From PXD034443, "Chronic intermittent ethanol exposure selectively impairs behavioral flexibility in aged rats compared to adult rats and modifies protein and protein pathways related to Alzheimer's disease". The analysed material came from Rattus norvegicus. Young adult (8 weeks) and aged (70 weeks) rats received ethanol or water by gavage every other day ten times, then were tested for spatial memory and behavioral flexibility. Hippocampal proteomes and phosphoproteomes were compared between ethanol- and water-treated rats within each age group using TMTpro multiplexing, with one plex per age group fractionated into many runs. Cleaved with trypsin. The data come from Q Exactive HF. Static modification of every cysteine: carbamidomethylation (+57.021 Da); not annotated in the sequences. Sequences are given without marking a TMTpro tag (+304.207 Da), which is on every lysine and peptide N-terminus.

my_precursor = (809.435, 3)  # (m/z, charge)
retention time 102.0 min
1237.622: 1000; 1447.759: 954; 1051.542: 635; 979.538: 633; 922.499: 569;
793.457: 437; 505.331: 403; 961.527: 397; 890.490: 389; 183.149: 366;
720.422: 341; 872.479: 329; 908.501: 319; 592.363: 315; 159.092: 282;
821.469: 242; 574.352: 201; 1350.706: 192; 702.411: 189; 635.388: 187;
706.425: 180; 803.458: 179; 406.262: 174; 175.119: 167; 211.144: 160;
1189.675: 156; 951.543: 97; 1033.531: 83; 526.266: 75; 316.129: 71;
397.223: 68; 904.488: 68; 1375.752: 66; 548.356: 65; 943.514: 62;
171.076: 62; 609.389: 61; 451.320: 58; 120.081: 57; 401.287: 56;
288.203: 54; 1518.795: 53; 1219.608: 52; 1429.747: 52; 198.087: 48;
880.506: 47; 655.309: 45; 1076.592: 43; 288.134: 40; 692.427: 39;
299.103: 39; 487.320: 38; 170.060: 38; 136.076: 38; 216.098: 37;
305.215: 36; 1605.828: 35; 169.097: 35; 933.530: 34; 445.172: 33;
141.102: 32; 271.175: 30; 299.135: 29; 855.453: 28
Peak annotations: 120.081 immonium F; 141.102 int(AP-CO); 159.092 immonium W; 169.097 int(AP); 175.119 y1; 183.149 int(PI-CO); 198.087 int(SQ-H2O); 211.144 int(PI); 216.098 int(SQ); 271.175 y2-NH3; 288.134 int(WE-CO); 288.203 y2; 305.215 whole tag; 316.129 int(WE); 397.223 int(PIW); 401.287 y3; 406.262 b1; 445.172 int(WEE); 487.320 b2-H2O; 505.331 b2; 526.266 int(PIWE); 548.356 y4; 574.352 b3-H2O; 592.363 b3; 635.388 y5; 655.309 int(PIWEE); 692.427 a4; 702.411 b4-H2O; 706.425 y6; 720.422 b4; 793.457 y7; 803.458 b5-H2O; 821.469 b5; 880.506 a6; 890.490 b6-H2O; 904.488 y8-H2O; 908.501 b6; 922.499 y8; 951.543 a7; 961.527 b7-H2O; 979.538 b7; 1033.531 y9-H2O; 1051.542 y9; 1076.592 b8; 1189.675 b9; 1219.608 y10-H2O; 1237.622 y10; 1350.706 y11; 1375.752 b10; 1429.747 y12-H2O; 1447.759 y12; 1518.795 y13; 1605.828 y14
Matches:
1) TVSQTSAPIWEESASFLIR | 99%
Modified residues: only the fixed ones
Chemical formula: C103[13C]7H173N25[15N]2O34
Calculated mass: 2425.2814 Da
Explained intensity: 93%
Bond coverage: 18 of 18
Observed mass: 2425.283 Da
Order taken from the database: none